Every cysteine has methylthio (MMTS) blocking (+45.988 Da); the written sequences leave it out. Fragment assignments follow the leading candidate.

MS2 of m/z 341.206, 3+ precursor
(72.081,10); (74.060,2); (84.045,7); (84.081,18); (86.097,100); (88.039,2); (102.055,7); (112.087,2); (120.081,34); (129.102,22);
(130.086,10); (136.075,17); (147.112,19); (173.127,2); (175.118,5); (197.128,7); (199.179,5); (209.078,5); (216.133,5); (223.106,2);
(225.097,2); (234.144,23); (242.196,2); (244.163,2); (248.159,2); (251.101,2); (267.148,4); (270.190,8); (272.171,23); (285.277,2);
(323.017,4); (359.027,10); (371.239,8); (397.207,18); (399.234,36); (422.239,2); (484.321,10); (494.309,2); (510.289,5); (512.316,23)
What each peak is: y1^2+ 74.060; imm E-18 84.045; imm K-17 84.081; imm L/I 86.097; imm E 102.055; imm R-17 112.087; y1-18 129.102; y1-17 130.086; imm Y 136.075; y1 147.112; y2-18 216.133; int. YS-28 223.106; y2 234.144; a2 242.196; int. YS 251.101; b2 270.190; a3 371.239; y3 397.207; b3 399.234; a4 484.321; b4-18 494.309; y4 510.289; b4 512.316
Leading candidate: RIELLYSK, high
Elemental formula: C47H80N12O13; Matched intensity: 74%; Bonds covered: 6 of 7; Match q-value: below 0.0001; Protein match: FACT complex subunit SPT16 (SPT16, P32558); Taxon: Saccharomyces cerevisiae

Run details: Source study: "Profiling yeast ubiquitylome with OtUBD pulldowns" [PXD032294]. Material from Saccharomyces cerevisiae was analysed. Recorded for this sample: material: whole cell lysate, affinity pulldown eluate; medium: YPD; time: mid-exponential phase. Digestion of the proteins employed trypsin. Instrument = Q Exactive.